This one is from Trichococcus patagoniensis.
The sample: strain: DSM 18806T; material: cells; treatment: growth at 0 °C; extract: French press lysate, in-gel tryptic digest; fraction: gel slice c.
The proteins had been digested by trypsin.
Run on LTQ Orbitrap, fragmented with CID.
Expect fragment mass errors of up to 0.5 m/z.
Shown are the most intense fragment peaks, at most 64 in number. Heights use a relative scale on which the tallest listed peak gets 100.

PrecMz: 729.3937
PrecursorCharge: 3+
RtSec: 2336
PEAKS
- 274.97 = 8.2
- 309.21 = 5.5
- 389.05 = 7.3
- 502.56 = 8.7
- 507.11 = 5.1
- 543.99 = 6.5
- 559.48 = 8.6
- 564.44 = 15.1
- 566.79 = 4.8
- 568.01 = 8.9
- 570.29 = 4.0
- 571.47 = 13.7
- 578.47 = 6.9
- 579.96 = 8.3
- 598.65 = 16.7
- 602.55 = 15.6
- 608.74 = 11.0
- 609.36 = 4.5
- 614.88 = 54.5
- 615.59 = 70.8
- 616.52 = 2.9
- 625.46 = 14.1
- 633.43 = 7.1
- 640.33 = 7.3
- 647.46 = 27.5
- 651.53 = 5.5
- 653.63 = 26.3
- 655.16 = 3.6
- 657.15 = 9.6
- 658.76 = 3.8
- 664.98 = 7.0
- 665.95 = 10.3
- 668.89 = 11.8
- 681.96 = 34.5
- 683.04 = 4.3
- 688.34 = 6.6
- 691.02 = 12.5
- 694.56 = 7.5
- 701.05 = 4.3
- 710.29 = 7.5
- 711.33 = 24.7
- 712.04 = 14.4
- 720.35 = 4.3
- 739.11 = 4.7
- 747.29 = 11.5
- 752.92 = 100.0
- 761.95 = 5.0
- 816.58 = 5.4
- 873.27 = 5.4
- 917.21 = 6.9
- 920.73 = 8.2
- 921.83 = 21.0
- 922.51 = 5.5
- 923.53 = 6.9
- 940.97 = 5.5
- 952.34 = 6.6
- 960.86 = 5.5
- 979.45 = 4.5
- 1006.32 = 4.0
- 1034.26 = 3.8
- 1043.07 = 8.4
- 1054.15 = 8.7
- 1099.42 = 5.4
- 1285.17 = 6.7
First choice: DLDPLQPAVVNIGTLHAGEAR (0.98)
Modified residues: none
Monoisotopic mass: 2185.1491 Da
Precursor error: +4.6 ppm
Intensity explained: 30%
Bonds covered: 5 of 20
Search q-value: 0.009
Species: Trichococcus patagoniensis
Measured neutral mass: 2185.159 Da
Matched peaks: 502.56 = y15(3+), 614.88 = y18(3+), 640.33 = y6, 653.63 = y19(3+), 668.89 = y13(2+), 752.92 = y15(2+), 921.83 = y18(2+), 979.45 = y19(2+)